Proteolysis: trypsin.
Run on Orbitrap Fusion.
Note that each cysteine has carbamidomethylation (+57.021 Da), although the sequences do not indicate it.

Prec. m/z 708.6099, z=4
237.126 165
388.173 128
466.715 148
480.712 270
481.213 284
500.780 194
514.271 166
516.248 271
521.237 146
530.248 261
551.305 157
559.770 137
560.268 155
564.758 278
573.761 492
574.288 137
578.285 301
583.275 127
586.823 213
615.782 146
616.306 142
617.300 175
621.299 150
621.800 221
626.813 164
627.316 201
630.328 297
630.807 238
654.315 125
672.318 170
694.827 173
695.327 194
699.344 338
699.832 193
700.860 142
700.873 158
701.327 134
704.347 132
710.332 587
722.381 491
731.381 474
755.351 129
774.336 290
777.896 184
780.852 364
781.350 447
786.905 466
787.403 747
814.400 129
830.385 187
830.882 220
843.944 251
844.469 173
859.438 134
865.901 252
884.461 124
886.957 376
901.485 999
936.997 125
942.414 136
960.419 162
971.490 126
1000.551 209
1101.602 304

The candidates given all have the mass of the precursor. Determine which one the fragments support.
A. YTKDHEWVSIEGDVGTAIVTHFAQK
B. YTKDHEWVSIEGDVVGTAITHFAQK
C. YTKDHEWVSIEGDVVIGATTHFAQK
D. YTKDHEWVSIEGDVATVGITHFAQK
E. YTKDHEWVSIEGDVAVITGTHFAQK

Select D (YTKDHEWVSIEGDVATVGITHFAQK). Ion types: b and y; matched: 14 for A, 15 for B, 14 for C, 21 for D and 17 for E.

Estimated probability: 90%
Fragment assignments: y5 630.328; y6 731.381; y7 844.469; y8 901.485; y9 1000.551; y9++ 500.780; y10 1101.602; y10++ 551.305; y11++ 586.823; y14++ 722.381; y15++ 786.905; y17++ 886.957; b6 774.336; b7 960.419; b7++ 480.712; b8++ 530.248; b9++ 573.761; b11++ 694.827; b13++ 780.852; b14++ 830.385; b15++ 865.901; y8-NH3 884.461; y15-H2O++ 777.896; b7-H2O 942.414; b8-H2O++ 521.237; b9-H2O++ 564.758; b10-H2O++ 621.299; a2 237.126; p-NH3++++ 704.347; b7++ 13C 481.213; b10-H2O++ 13C 621.800; b11++ 13C 695.327; b13++ 13C 781.350; y15++ 13C 787.403; b14++ 13C 830.882